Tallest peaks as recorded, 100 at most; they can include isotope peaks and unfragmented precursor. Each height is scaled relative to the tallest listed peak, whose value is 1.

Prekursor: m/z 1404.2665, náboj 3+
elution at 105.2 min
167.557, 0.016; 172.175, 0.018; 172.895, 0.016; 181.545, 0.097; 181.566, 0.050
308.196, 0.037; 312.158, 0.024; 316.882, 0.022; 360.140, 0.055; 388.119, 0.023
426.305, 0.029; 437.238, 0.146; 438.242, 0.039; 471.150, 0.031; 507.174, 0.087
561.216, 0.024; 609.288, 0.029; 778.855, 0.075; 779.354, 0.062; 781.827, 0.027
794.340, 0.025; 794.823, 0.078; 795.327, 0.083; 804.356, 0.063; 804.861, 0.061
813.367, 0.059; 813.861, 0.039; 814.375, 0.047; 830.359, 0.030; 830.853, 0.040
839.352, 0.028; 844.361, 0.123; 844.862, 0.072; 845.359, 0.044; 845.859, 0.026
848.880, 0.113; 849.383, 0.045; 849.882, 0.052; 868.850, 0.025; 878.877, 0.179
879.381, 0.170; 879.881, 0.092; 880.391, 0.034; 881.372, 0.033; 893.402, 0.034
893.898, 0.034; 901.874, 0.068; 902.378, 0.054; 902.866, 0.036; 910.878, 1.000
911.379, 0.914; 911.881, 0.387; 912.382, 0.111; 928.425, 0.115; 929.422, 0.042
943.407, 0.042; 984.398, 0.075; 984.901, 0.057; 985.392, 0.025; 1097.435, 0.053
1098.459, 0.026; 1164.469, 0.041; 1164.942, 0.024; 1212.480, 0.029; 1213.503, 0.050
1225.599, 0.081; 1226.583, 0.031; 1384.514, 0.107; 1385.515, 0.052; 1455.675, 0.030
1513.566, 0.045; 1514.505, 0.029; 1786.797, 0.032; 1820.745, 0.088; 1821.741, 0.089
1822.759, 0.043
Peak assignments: 794.340 is y(6)+ | 881.372 is y(7)+ +S | 1097.435 is y(9)+ +DT | 1212.480 is y(10)+ +D | 1384.514 is y(12)+ +GD | 1513.566 is y(13)+ +E | 1820.745 is y(16)+ +PPL | 910.878 is y(16)++ | 984.398 is y(17)++ +M[Oxidation] | 1213.503 is y(21)++ | 928.425 is b(9)+ | 1225.599 is b(12)+ +PTV | 1455.675 is b(14)+ +DD | 878.877 is y(16)-CH4SO++ | 901.874 is y(16)-H2O++ | 308.196 is PPL internal | 360.140 is TEE internal | 437.238 is PPLE internal | 507.174 is TEEM[Oxidation] internal | 609.288 is PPLEGD internal | 438.242 is PPLE internal iso1 | 879.381 is y(16)-CH4SO++ iso1 | 879.881 is y(16)-CH4SO++ iso2 | 902.378 is y(16)-H2O++ iso1 | 911.379 is y(16)++ iso1 | 911.881 is y(16)++ iso2 | 912.382 is y(16)++ iso3 | 929.422 is b(9)+ iso1 | 984.901 is y(17)++ iso1 | 1385.515 is y(12)+ iso1 | 1821.741 is y(16)+ iso1 | 1822.759 is y(16)+ iso2
Plausible peptides:
1. LGLGIDEDDPTVDDTSAAVTEEM[Oxidation]PPLEGDDDTSRM[Oxidation]EEVD 0.90
Mods: oxidation on M23 and oxidation on M35; Monoisotopic mass: 4209.7737 Da; Precursor mass error: +0.9 ppm; Share of listed intensity explained: 69%; Cleavages seen: 12 of 38; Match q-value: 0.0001

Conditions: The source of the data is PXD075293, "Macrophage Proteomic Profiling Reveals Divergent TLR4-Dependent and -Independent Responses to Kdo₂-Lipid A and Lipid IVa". Sample from Mus musculus. Recorded for this sample: strain: immortalized bone-marrow-derived macrophages (iBMDM); material: cells; genotype: wild type; treatment: Pam3CSK4 priming then transfected Kdo2-lipid A (double stimulation); time: 6 h priming then 24 h transfection. The digest was prepared with trypsin. Precursors were fragmented using HCD; instrument: LTQ Orbitrap Elite.